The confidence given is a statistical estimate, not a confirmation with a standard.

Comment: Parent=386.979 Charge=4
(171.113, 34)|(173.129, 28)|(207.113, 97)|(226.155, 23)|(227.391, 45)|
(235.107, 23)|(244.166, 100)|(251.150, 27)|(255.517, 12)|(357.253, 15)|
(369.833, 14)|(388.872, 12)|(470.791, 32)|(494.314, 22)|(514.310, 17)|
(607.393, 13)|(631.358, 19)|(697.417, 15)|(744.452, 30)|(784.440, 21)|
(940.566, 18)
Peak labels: b(2) 171.113 | int. SF-CO 207.113 | y(2)-H2O 226.155 | int. SF 235.107 | y(2) 244.166 | int. HL 251.150 | y(3) 357.253 | y(8)++ 470.791 | y(4) 494.314 | y(9)++ 514.310 | y(5) 607.393 | y(11)++ 631.358 | int. PVHLHL 697.417 | y(6) 744.452 | y(8) 940.566
Proposed peptide: GILSFSPVHLHLPK
Match probability: 0.99
Modified residues: none | Intensity explained: 78% | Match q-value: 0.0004

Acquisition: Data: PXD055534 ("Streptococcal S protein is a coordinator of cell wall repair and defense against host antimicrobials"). Sample source (organism): Streptococcus pneumoniae D39. Sample details: strain: D39; material: cell lysate; medium: C+Y medium; time: exponential phase (OD600 0.2); extract: GFP-Trap pull-down. Enzymatic digestion was performed using trypsin. Tandem mass spectra were obtained on Orbitrap Exploris 480.